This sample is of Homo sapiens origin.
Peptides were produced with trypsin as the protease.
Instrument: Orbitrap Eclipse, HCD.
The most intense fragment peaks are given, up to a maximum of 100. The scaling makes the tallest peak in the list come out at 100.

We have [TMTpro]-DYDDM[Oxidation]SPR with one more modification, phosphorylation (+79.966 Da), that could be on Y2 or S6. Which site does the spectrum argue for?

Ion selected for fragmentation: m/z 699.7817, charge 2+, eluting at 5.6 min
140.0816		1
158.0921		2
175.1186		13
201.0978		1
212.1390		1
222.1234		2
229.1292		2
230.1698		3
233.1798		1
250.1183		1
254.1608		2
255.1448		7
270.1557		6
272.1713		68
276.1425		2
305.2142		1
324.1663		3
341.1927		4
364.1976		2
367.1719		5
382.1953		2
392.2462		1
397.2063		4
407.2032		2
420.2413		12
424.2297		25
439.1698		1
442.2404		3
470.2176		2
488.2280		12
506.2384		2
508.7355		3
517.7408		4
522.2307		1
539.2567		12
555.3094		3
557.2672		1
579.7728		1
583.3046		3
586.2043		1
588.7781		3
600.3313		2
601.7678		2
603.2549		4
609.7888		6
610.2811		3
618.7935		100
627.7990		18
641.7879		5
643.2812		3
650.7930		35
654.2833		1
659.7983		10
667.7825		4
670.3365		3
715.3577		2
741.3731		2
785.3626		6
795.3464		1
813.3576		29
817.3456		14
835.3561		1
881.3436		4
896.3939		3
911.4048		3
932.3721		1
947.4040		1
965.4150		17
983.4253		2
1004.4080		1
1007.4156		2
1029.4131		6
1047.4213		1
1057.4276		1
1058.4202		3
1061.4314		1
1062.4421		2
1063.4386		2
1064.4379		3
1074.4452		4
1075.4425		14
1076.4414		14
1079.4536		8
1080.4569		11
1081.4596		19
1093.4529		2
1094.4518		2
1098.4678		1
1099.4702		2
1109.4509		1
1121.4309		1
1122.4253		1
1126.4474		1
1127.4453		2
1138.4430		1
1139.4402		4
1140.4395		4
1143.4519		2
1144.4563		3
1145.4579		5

The site is S6, and the peptide is written [TMTpro]-DYDDM[Oxidation]S[Phospho]PR. On the basis of b2 at 583.3046, y4 at 586.2043 and b4 at 813.3576, the site that fits is S6, not Y2.

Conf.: very high, 99%
Matched peaks: 158.09 y1-NH3, 175.12 y1, 254.16 y2-H2O, 255.14 y2-NH3, 272.17 y2, 305.21 tag ion, 341.19 y3-H3PO4, 392.25 a1, 420.24 b1, 439.17 y3, 488.23 y4-H3PO4, 555.31 a2, 583.30 b2, 586.20 y4, 603.25 y5-H3PO4, 650.79 precursor-H3PO4++, 667.78 precursor-CH4SO++, 670.34 a3, 785.36 a4, 795.35 b4-H2O, 813.36 b4, 881.34 y7-H3PO4, 896.39 b5-CH4SO, 1029.41 b6-H3PO4